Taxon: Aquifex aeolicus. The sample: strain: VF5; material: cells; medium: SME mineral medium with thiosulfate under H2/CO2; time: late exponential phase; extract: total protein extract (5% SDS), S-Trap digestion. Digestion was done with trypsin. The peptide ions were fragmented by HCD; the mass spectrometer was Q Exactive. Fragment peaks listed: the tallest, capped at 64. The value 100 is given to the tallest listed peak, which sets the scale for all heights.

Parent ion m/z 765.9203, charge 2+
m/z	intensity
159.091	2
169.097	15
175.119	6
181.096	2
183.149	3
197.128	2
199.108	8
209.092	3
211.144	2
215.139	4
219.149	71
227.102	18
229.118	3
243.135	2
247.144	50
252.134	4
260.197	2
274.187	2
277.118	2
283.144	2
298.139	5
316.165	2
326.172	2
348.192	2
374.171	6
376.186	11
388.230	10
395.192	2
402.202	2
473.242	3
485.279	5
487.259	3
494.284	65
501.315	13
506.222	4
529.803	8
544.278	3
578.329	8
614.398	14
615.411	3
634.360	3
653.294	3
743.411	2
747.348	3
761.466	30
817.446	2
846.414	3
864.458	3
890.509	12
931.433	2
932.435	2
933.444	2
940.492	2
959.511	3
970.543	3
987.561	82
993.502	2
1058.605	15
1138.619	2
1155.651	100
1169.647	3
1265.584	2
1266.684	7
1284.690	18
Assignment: FVEPAPEFLINVR (99%)
Modified residues: none
Calculated mass: 1529.8242 Da
Bonds covered: 11 of 12
Matched peaks: {"PA internal": 169.097, "y1": 175.119, "EP-CO internal": 199.108, "EP-H2O internal": 209.092, "a2": 219.149, "EP internal": 227.102, "VE internal": 229.118, "b2": 247.144, "y2": 274.187, "EF internal": 277.118, "EPA internal": 298.139, "VEP internal": 326.172, "a3": 348.192, "PEF internal": 374.171, "b3": 376.186, "y3": 388.230, "EPAP internal": 395.192, "b4": 473.242, "y8-H2O²⁺": 485.279, "y8²⁺": 494.284, "y4": 501.315, "y9²⁺": 529.803, "b5": 544.278, "y10²⁺": 578.329, "y5": 614.398, "y6": 761.466, "y7": 890.509, "y8-NH3": 970.543, "y8": 987.561, "y9": 1058.605, "y10-NH3": 1138.619, "y10": 1155.651, "y11-H2O": 1266.684, "y11": 1284.690}